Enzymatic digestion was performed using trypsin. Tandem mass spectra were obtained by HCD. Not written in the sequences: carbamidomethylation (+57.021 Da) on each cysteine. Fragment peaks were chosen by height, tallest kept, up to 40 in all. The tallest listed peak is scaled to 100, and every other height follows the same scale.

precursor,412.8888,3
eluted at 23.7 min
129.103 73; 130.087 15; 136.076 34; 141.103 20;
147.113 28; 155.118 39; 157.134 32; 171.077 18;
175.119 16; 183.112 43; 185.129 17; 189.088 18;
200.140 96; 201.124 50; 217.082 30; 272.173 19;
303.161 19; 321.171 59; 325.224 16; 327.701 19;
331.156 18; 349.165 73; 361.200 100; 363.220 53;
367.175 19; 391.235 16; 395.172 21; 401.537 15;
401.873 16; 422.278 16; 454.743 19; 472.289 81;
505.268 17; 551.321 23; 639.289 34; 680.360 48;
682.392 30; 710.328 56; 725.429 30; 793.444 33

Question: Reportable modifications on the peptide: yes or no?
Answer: No, nothing to report.

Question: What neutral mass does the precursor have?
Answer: The neutral mass is 1235.645 Da, from (m/z − 1.00728) × 3.

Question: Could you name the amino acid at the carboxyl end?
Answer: Residue: lysine (K).

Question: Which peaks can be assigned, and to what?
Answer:
y1 +K	147.113
y3 +FK	422.278
y4 +E	551.321
y5 +E	680.360
y6 +I	793.444
y7 2+ +D	454.743
y8 2+ +T	505.268
y1-H2O	129.103
y1-NH3	130.087
a2	200.140

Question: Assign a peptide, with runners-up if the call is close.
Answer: NITDIEEFKK
Estimated confidence: very strong
Competing matches: n/a

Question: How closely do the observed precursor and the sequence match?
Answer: The deviation from the calculated m/z of 412.8872 is +3.9 ppm.

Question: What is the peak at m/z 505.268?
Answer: m/z 505.268, ion y8 2+, the last 8 residues (TDIEEFKK), charge 2+.

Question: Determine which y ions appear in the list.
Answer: y1, y3, y4, y5, y6, y7 and y8.

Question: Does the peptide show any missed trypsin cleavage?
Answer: Missed sites: 1, after K9.